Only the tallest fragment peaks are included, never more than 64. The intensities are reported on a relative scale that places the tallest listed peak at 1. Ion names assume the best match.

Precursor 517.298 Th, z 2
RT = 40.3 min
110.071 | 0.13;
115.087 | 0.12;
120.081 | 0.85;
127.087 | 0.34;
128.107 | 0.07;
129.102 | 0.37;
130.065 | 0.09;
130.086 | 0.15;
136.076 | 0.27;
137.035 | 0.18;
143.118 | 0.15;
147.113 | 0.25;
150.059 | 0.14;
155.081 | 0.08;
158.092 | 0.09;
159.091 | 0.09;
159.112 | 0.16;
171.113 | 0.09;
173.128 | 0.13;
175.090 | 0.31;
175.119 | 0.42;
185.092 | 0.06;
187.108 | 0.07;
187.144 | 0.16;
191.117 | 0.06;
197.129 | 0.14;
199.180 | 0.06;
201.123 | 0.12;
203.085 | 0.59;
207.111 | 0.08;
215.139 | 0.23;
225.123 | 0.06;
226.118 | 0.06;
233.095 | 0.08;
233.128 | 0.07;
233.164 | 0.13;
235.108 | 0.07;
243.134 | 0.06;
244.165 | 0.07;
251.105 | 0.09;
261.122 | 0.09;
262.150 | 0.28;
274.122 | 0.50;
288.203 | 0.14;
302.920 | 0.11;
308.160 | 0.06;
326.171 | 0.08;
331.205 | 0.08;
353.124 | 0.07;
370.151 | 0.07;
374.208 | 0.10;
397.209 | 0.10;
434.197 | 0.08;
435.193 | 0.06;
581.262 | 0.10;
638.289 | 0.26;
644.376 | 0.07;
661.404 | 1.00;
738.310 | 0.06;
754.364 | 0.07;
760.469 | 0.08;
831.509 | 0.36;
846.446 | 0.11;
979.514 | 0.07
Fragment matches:
ion	m/z
y5	661.404
b2	203.085
b3	274.122
y1	175.119
y7	831.509
a2	175.090
immonium Y	136.076
y2	288.203
int PYL	374.208
y1-NH3	158.092
y5²⁺	331.205
y6	760.469
y5-NH3	644.376
Assignment: AMAVPYLLR (99%)
Modified residues: none | Elemental formula: C48H80N12O11S | Calculated monoisotopic mass: 1032.5790 Da | Source protein: Melanophilin (MLPH, Q9BV36) | Species: Homo sapiens | Measured neutral mass: 1032.581 Da | Order not shown by the fragments: A1-M2, P5-L7

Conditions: Sampled organism(s): Homo sapiens. Sample conditions: extract: 3-10 kDa ultrafiltration fraction. The sample was digested using trypsin. The instrument was Orbitrap Fusion Lumos, and the fragmentation method was HCD.